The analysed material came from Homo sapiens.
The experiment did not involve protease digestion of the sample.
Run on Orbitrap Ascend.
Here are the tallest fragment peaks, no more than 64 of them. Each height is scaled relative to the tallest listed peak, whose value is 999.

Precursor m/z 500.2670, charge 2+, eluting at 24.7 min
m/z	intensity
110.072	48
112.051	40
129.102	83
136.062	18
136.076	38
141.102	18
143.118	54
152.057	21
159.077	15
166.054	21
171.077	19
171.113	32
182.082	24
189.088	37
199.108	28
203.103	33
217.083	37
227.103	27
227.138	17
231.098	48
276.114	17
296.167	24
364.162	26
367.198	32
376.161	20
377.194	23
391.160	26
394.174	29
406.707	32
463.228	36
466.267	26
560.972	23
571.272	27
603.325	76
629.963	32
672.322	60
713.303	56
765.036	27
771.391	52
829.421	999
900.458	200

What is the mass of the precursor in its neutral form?
998.519 Da, where the mass equals 2 times (m/z − 1.00728).

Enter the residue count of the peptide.
9 residues.

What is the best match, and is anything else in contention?
VAPEHVKGY
Estimated confidence: 0.99

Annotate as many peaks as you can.
829.421 (y7), 900.458 (y8), 603.325 (y5), 143.118 (a2), 110.072 (imm. H), 136.076 (imm. Y), 463.228 (int. PEHV), 367.198 (y3), 171.113 (b2), 199.108 (int. PE-CO), 227.103 (int. PE), 364.162 (int. PEH), 466.267 (y4), 182.082 (y1)

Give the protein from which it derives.
Transcription elongation factor SPT5 (SUPT5H, O00267), residues 216 to 224.

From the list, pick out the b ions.
b2.

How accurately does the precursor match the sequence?
With a calculated m/z of 500.2665, the error comes to +0.9 ppm.

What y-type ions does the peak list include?
y1, y3, y4, y5, y7 and y8.